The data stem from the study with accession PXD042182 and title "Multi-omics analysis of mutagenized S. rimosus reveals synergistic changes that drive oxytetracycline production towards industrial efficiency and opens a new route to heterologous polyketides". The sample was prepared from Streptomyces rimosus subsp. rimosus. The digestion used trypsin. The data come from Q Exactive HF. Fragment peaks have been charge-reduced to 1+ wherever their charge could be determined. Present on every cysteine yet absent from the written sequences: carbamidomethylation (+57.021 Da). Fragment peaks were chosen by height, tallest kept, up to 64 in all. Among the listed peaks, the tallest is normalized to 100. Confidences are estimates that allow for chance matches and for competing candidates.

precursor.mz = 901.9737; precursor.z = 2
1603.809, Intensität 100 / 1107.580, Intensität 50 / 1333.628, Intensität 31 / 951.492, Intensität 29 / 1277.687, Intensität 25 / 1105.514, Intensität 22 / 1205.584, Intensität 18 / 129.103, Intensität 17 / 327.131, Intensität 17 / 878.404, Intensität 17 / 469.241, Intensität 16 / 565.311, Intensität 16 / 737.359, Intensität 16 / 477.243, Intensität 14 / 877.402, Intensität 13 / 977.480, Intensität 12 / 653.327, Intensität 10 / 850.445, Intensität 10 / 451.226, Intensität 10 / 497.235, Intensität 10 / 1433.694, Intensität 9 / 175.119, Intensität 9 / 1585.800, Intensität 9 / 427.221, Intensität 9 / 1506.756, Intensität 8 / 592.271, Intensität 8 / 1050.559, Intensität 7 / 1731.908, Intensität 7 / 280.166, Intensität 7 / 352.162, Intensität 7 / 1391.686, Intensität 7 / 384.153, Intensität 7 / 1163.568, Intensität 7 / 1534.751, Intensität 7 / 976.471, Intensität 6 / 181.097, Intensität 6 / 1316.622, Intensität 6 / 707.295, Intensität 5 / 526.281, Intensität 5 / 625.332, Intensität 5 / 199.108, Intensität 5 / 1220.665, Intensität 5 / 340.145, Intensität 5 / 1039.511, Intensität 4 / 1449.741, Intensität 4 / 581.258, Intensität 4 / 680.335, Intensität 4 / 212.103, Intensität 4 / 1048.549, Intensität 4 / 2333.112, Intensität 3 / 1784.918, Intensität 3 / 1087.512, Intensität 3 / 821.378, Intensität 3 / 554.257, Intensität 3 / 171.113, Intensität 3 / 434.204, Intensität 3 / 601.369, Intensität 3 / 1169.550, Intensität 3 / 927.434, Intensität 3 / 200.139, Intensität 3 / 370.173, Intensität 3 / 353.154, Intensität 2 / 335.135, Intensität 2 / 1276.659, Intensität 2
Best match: AKPGGDGIGVTIGDFATAR
Certainty: confident
Competing matches: none in contention
PTMs: none | Calculated mass: 1801.9323 Da | Explained intensity: 52% | Bonds covered: 14 of 18 | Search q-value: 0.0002 | Source protein: Cypemycin methyltransferase (cypM1, A0ABY3YRY2) | Location: 81-99 | Order taken from the database: G5-D6, F15-A18
Fragment assignments:
y1	175.119
y5	565.311
y6	680.335
y7	737.359
y8	850.445
y9	951.492
y10	1050.559
y11	1107.580
y12	1220.665
y13	1277.687
y15	1449.741
y16	1506.756
y17	1603.809
y18	1731.908
b2	200.139
y17-H2O	1585.800
b3-NH3	280.166
int GI	171.113
int PGG	212.103
int PGGD	327.131
int PGGDG	384.153
int PGGDGI	497.235